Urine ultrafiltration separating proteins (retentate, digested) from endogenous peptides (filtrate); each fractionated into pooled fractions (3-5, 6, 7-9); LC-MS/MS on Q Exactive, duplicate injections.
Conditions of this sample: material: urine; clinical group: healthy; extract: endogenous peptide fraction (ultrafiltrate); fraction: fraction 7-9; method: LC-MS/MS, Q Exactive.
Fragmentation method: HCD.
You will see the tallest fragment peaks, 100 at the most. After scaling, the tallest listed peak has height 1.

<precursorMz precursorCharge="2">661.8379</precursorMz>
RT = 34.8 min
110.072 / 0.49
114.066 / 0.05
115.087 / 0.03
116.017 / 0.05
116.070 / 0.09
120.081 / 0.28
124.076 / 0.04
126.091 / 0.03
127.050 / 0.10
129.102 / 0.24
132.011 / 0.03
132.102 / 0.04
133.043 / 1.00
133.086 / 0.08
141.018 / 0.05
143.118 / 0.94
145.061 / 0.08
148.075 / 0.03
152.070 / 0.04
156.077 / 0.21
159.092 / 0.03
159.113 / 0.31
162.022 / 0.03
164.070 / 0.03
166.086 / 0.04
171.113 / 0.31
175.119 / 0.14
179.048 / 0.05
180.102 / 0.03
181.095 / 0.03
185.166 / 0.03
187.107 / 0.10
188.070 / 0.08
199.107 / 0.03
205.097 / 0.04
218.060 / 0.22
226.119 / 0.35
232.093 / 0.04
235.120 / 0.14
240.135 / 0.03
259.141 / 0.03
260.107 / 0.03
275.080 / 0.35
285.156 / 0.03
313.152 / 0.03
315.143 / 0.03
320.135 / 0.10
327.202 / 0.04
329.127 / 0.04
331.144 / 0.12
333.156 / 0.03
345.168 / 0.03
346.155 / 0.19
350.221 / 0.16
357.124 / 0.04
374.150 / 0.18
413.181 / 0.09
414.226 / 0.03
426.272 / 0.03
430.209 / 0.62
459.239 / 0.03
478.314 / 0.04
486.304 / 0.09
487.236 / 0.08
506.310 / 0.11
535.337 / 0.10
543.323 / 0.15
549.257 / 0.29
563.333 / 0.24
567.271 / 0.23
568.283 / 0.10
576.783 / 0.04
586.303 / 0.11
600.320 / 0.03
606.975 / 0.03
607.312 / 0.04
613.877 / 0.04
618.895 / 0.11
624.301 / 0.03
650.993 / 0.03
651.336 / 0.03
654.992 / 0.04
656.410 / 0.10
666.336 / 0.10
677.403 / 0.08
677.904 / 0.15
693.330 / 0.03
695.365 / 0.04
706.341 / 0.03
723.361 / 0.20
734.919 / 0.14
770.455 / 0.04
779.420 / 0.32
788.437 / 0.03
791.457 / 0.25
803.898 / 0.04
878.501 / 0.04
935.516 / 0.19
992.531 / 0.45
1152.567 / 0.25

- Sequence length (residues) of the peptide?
  A total of 12 residues.

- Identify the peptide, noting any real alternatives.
  * AVC(+57.02)GGVLVHPQW - very strong, 99%

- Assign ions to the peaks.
  110.07  imm(H)
133.04  imm(C(cam))
143.12  a2
159.09  imm(W)
171.11  b2
205.10  y1
275.08  int(C(+57.02)GG)
327.20  int(GGVL)
331.14  b3
333.16  y2
350.22  int(LVH)
374.15  int(VC(+57.02)GG)
413.18  y3-NH3
430.21  y3
549.26  y4-H2O
567.27  y4
576.78  y10(2+)
666.34  y5
779.42  y6
935.52  y8
992.53  y9
1152.57  y10